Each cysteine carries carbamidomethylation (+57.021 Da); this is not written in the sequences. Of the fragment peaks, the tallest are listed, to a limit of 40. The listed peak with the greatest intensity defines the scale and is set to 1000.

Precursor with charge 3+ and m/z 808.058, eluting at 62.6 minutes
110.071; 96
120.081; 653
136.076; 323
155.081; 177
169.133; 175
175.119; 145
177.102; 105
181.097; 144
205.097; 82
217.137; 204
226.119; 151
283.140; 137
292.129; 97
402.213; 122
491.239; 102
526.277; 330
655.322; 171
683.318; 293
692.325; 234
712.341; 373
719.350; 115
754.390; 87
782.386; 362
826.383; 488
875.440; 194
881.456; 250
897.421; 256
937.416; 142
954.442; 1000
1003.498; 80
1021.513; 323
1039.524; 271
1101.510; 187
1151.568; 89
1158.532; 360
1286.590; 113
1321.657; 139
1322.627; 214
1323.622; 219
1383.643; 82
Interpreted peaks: 110.071 -> imm(H), 120.081 -> imm(F), 155.081 -> internal-PG, 175.119 -> y(1), 177.102 -> internal-GF-28, 205.097 -> internal-GF, 217.137 -> a(2), 226.119 -> internal-PGA, 283.140 -> internal-PGAG, 526.277 -> y(4), 655.322 -> y(5), 683.318 -> b(6), 692.325 -> y(14)^2, 712.341 -> y(6), 754.390 -> a(7), 782.386 -> b(7), 826.383 -> y(7), 881.456 -> b(8), 897.421 -> y(8), 937.416 -> y(9)-17, 954.442 -> y(9), 1021.513 -> b(10)-18, 1039.524 -> b(10), 1101.510 -> y(10), 1158.532 -> y(11), 1286.590 -> y(13), 1321.657 -> b(14), 1383.643 -> y(14)
Putative peptide: LMTEAHVVGTPGAGFGANGEGFFR
Conf.: 99%
Molecular formula: C108H160N30O32S | Monoisotopic mass: 2421.1536 Da | Backbone bonds with an ion: 14 of 23 | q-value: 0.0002 | Neutral mass: 2421.152 Da
Probably mixed in: YQGDFQGVLDNMAR [z=2] - 292.129 -> b(2), 491.239 -> y(4), 719.350 -> y(6), 875.440 -> y(8), 1003.498 -> y(9)

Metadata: The peptides result from digestion with trypsin. The instrument in this experiment was Orbitrap Exploris 480; ions were fragmented by HCD.